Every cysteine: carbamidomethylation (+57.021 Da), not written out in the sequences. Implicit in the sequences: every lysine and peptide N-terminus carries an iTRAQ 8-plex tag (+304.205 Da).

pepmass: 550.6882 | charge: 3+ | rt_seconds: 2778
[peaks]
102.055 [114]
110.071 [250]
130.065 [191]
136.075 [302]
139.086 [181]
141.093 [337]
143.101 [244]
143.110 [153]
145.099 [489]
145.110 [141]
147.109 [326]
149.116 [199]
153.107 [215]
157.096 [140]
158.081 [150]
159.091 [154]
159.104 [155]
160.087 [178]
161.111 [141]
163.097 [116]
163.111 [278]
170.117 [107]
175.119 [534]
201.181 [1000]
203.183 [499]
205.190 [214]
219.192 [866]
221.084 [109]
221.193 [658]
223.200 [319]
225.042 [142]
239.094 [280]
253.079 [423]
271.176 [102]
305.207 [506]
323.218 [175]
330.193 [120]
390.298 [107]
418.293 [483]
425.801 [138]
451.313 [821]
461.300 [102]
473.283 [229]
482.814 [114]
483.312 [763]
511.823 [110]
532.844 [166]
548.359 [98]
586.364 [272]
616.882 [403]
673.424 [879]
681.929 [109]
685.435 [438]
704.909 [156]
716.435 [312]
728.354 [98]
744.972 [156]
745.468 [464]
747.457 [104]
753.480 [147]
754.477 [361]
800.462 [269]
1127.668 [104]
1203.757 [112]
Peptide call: IKDVLGQLR (confidence 0.99)
Chemical formula: C60[13C]14H132N20[15N]2O19
Error: -1.3 ppm
Bonds covered: 7 of 8
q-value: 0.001
Protein: Ig-like domain-containing protein (C7M84_020000, A0A423SDB5)
Measured neutral mass: 1649.043 Da
Residues the ladder does not order: G6-Q7
Assigned peaks:
- 673.42: b7-NH3++
- 483.31: b3++
- 175.12: y1
- 418.29: b1
- 685.44: y6
- 616.88: y8++
- 586.36: y5
- 800.46: y7
- 473.28: y4
- 532.84: b4++
- 425.80: b2++
- 681.93: b7++
- 390.30: a1
- 271.18: y2-NH3

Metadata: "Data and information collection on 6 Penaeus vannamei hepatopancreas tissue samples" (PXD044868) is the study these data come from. The sample material stems from Penaeus vannamei. Recorded for this sample: material: hepatopancreas; treatment: white spot syndrome virus infection; time: 12 h post infection. Digestion of the proteins employed trypsin. MS instrument: Q Exactive HF.